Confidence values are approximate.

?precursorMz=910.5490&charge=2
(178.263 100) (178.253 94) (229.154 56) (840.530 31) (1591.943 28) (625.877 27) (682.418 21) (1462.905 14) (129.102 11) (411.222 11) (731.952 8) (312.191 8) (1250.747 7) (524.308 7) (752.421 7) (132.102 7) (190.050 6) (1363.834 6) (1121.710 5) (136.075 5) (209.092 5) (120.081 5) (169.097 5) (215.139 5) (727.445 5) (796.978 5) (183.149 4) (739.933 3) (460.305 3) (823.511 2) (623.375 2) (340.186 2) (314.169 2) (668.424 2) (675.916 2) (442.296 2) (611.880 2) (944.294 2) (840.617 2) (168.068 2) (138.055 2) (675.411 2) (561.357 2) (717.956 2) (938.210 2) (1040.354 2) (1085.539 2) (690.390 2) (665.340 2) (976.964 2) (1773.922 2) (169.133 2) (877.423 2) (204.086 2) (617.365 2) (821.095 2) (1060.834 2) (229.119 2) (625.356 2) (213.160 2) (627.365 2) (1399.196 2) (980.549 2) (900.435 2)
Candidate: KVASKNVIPALELVEPI
ID confidence: 0.99
Modified residues: none
Molecular formula: C84H146N20O24
Calculated mass: 1819.0819 Da
Precursor mass error: +0.9 ppm
Share of listed intensity explained: 46%
Bonds covered: 9 of 16
Source protein: Prosaposin (PSAP, P07602)
Marked peaks:
229.154 y2
840.530 b8
1591.943 b15
625.877 b12²⁺
682.418 b13²⁺
1462.905 b14
411.222 int. PALE
731.952 b14²⁺
1250.747 b12
524.308 int. PALEL
132.102 y1
1363.834 b13
1121.710 b11
169.097 int. PA
727.445 b7
796.978 y15²⁺
823.511 b8-NH3
623.375 int. PALELV
340.186 y3-H2O
314.169 int. ALE
561.357 b11²⁺
617.365 b12-NH3²⁺
229.119 int. VE
213.160 int. VI

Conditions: The analysed material came from Homo sapiens. Sample conditions: material: brain tumor tissue; clinical group: medulloblastoma; extract: HLA class II immunoprecipitation (Tü39 and L243). The samples were not digested with a protease. Data were collected with HCD fragmentation on Orbitrap Fusion Lumos.